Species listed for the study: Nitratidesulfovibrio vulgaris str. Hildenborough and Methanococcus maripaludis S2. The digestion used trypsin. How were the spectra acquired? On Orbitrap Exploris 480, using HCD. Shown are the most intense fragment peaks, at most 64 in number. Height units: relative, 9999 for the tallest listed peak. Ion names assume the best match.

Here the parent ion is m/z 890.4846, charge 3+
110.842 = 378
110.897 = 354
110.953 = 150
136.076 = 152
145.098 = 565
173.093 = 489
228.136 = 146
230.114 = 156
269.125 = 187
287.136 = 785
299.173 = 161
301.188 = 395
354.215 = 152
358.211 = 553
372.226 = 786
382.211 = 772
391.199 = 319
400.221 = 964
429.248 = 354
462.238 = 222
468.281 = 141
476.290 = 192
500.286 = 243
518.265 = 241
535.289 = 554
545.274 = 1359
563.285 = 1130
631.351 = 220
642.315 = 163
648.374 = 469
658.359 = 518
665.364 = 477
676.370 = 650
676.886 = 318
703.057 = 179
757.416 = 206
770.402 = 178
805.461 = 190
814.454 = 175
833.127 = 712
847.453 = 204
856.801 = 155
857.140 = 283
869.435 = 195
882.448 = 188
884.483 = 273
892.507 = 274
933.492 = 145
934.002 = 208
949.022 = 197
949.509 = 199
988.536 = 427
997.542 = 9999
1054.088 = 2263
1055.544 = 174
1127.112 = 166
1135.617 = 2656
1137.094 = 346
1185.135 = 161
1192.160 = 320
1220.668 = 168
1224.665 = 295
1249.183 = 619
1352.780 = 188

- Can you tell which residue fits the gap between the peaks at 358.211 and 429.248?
  They sit 71.037 apart, and that matches alanine (A) (residue mass 71.037).

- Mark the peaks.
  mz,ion
301.188,y3
358.211,y4
429.248,y5
500.286,y6
884.483,y10
1224.665,y13
1352.780,y14
676.886,y14^2+
805.461,y16^2+
949.022,y19^2+
997.542,y20^2+
1054.088,y21^2+
1135.617,y22^2+
1192.160,y23^2+
1220.668,y24^2+
1249.183,y25^2+
833.127,y25^3+
856.801,y26^3+
173.093,b2
230.114,b3
287.136,b4
400.221,b5
563.285,b6
676.370,b7
1185.135,b24^2+
988.536,y20-H2O^2+
1127.112,y22-NH3^2+
269.125,b4-H2O
382.211,b5-H2O
545.274,b6-H2O
658.359,b7-H2O
145.098,a2
372.226,a5
535.289,a6
648.374,a7
228.136,internal GGL
299.173,internal AGGL
391.199,internal GGLY
642.315,internal PDTAKE
136.076,imm(Y)
857.140,y26^3+ isotope

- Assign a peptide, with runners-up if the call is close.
  TAGGLYIPDTAKEKPSRGEVVAAGPGK [0.99]